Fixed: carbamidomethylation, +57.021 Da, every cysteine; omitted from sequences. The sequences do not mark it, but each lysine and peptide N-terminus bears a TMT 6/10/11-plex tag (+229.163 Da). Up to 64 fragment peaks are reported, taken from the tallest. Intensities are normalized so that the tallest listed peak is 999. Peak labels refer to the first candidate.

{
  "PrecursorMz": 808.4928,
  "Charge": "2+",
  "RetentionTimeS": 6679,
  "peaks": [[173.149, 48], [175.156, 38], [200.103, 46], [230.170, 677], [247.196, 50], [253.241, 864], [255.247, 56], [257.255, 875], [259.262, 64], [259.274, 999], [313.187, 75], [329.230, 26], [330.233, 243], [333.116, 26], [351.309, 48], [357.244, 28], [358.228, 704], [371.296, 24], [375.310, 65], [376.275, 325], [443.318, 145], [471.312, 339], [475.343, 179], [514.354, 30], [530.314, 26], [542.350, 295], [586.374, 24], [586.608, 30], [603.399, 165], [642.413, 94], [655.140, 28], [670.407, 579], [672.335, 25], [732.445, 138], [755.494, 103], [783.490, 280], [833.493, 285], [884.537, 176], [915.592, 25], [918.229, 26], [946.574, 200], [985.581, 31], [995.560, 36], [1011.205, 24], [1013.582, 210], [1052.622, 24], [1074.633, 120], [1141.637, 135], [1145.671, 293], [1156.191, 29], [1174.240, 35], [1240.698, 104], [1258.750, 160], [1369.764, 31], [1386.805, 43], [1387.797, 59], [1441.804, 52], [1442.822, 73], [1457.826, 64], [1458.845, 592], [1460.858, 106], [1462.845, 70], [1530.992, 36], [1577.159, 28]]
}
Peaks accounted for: 376.28 y1 +K; 475.34 y2 +V; 603.40 y3 +Q; 732.45 y4 +E; 833.49 y5 +T; 946.57 y6 +I; 1074.63 y7 +Q; 1145.67 y8 +A; 1258.75 y9 +I; 358.23 b1 +Q; 471.31 b2 +I; 542.35 b3 +A; 670.41 b4 +Q; 783.49 b5 +I; 884.54 b6 +T; 1013.58 b7 +E; 1141.64 b8 +Q; 1240.70 b9 +V; 586.37 y3-NH3; 330.23 a1; 443.32 a2; 514.35 a3; 642.41 a4; 755.49 a5; 985.58 a7; 200.10 int. AQ; 313.19 int. IAQ; 230.17 tag ion
Sequence: QIAQITEQVK (prob. 99%)
PTMs: only the fixed ones | Precursor error: -0.0 ppm | Intensity explained: 57% | Cleavages seen: 9 of 9 | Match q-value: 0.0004 | Neutral mass: 1614.971 Da

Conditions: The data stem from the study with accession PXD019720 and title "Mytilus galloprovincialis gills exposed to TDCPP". In terms of species, the sample is from Mytilus galloprovincialis. The sample: run type: fraction series; material: gills; mixed conditions: control, solvent control (acetone) and TDCPP 10 µg/L at 7 and 28 days; extract: high pH reversed-phase peptide fraction; fraction: fraction 5. Proteolysis was carried out with trypsin. Instrument of acquisition: LTQ Orbitrap Elite.